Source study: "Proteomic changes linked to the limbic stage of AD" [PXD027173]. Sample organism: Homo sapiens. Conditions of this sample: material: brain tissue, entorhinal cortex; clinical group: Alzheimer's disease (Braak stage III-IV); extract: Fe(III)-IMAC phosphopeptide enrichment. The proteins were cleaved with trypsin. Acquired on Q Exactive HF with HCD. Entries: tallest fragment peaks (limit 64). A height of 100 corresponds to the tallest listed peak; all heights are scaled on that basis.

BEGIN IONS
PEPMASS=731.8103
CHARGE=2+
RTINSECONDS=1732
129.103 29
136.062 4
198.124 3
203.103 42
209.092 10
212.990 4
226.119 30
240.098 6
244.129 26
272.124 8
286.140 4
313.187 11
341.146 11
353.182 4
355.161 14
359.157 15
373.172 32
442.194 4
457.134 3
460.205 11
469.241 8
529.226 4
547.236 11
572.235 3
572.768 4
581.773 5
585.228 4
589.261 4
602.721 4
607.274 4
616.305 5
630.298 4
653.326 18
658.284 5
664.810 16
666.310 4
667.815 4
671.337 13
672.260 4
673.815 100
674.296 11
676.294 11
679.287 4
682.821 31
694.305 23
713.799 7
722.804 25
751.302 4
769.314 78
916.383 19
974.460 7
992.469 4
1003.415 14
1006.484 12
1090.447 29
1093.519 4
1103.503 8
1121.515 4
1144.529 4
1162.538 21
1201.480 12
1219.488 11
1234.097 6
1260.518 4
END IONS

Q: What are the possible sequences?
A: DKESSFPSKSS[Phospho]PS (prob. 0.98)

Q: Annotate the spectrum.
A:
y2+	203.103
b2-H2O+	226.119
b2+	244.129
y3-H3PO4+	272.124
internal-PSK	313.187
b3-H2O+	355.161
y4-H3PO4+	359.157
b3+	373.172
b4-H2O+	442.194
y4+	457.134
b4+	460.205
b5-H2O+	529.226
b5+	547.236
b11-H3PO4++	581.773
y5+	585.228
b12-H3PO4++	630.298
a6+	666.310
y7-H3PO4+	671.337
y6+	672.260
y12++	674.296
b6-H2O+	676.294
b12++	679.287
prec-H3PO4++	682.821
b6+	694.305
prec-H2O++	722.804
y7-H2O+	751.302
y7+	769.314
y8+	916.383
y10-H3PO4+	992.469
y9+	1003.415
b9+	1006.484
y10+	1090.447
b10+	1093.519
y11-H3PO4+	1121.515
b11-H3PO4+	1162.538
y11-H2O+	1201.480
y11+	1219.488
b11+	1260.518

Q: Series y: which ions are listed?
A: y2, y4, y5, y6, y7, y8, y9, y10, y11 and y12.

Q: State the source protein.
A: Sodium-driven chloride bicarbonate exchanger (SLC4A10, Q6U841), residues 1106 to 1118.